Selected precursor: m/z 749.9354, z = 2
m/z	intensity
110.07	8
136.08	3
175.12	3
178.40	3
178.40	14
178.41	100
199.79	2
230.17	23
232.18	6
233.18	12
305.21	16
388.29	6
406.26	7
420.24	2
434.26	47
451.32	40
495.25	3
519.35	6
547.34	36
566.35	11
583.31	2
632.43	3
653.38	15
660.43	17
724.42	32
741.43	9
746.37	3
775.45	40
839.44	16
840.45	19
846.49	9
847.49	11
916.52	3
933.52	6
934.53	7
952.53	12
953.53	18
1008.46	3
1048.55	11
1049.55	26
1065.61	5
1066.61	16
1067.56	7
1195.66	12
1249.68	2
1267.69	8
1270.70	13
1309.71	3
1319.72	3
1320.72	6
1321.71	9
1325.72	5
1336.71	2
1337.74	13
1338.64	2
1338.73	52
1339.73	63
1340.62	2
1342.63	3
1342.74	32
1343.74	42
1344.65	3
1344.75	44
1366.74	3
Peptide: (tmtpro)-EIIDASDK(tmtpro)
Confidence: confident, 99%
Molecular formula: C53[13C]14H113N11[15N]4O22
Mass error: +1.8 ppm
Matched intensity: 35%
Backbone bonds with an ion: 7 of 7
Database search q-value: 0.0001
From protein: Serine/threonine-protein kinase PRP4 homolog (PRP4K, Q13523)
Organism: Homo sapiens
Precursor neutral mass: 1497.856 Da
Explained peaks: 434.26: b1; 775.45: b4; 451.32: y1; 547.34: b2; 724.42: y4; 660.43: b3; 305.21: whole tag; 839.44: y5; 653.38: y3; 952.53: y6; 1048.55: b7; 566.35: y2; 846.49: b5; 406.26: a1; 934.53: y6-H2O; 519.35: a2; 933.52: b6; 1065.61: y7; 632.43: a3

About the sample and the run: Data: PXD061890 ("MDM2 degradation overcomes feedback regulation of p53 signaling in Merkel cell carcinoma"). The sample is from Homo sapiens. The proteins were cleaved with trypsin. Precursors were fragmented using HCD; instrument: Orbitrap Fusion Lumos.